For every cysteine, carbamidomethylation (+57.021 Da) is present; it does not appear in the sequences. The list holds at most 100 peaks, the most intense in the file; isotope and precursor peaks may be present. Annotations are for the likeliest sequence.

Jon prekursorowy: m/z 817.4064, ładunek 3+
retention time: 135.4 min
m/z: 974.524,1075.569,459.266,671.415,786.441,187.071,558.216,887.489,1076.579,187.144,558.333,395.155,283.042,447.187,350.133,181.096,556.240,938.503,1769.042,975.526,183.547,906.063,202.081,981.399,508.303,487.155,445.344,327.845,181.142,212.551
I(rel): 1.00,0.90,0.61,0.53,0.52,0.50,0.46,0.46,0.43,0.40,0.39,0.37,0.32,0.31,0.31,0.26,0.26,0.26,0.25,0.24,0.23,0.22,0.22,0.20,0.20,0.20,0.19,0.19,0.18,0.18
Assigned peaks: 459.266 y(4), 558.333 y(5), 671.415 y(6), 786.441 y(7), 887.489 y(8), 974.524 y(9), 1075.569 y(10), 395.155 b(4)-H2O, 558.216 b(5)-H2O, 187.071 int(GE), 202.081 int(NS), 350.133 int(GEY), 447.187 int(PGEY), 975.526 y(9) isotope, 1076.579 y(10) isotope
Candidate: EPGEYISLDGNSLTSTDLVNLGR
Confidence: high
Alternatives: none
Chemical formula: C104H168N28O40
Theoretical neutral mass: 2449.1973 Da
Error: +0.0 ppm
Protein: Histidine ammonia-lyase (HAL, A0A671U271)
Neutral mass: 2449.197 Da
Stretches of unproven order: E1-L13, N20-R23

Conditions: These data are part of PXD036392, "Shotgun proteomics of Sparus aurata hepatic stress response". Organism of origin: Sparus aurata. Experimental condition: material: liver; trial: net handling; time: 45 days. Proteolysis: trypsin. Acquired on Q Exactive.